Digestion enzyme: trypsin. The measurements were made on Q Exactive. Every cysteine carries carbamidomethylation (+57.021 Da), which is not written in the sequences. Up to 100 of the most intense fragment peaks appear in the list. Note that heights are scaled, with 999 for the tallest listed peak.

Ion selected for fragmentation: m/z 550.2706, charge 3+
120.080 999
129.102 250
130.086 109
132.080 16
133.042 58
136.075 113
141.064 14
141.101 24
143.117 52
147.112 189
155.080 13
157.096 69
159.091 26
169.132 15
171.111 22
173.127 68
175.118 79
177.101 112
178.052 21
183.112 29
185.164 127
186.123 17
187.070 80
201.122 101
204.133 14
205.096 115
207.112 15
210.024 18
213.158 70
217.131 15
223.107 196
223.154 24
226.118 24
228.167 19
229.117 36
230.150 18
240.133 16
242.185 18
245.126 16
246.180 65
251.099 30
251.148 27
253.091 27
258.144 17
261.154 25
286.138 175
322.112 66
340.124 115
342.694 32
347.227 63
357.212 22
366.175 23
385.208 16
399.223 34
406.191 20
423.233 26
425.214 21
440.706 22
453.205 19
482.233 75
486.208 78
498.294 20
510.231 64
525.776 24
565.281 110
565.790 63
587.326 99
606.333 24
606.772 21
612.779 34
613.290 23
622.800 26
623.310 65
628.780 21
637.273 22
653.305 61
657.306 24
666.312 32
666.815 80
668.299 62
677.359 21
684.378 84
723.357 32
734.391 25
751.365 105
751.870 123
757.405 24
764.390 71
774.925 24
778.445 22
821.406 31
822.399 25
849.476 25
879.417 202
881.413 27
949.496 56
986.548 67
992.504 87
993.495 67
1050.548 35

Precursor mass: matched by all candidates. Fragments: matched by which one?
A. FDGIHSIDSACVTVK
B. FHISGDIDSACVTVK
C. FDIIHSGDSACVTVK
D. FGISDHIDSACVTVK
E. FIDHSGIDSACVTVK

(D)

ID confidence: secure, 99%
Fragment ions: imm(F) at 120.080, y1-H2O at 129.102, y8 at 879.417, y1 at 147.112, y14^2+ M+1 at 751.870, internal-SDH at 340.124, b2 at 205.096, a2 at 177.101, y10^2+ at 565.281, y1-NH3 at 130.086, y14^2+ at 751.365, y9 at 992.504, y7 at 764.390, internal-SDH-H2O at 322.112, y2 at 246.180, y3 at 347.227, imm(C(cam)) at 133.042, y12^2+ at 666.312, y11^2+ at 622.800, y5 at 606.333, internal-DHI at 366.175, y6 at 677.359, y2-H2O at 228.167, internal-ISDH at 453.205, internal-GIS at 258.144, internal-GIS-H2O at 240.133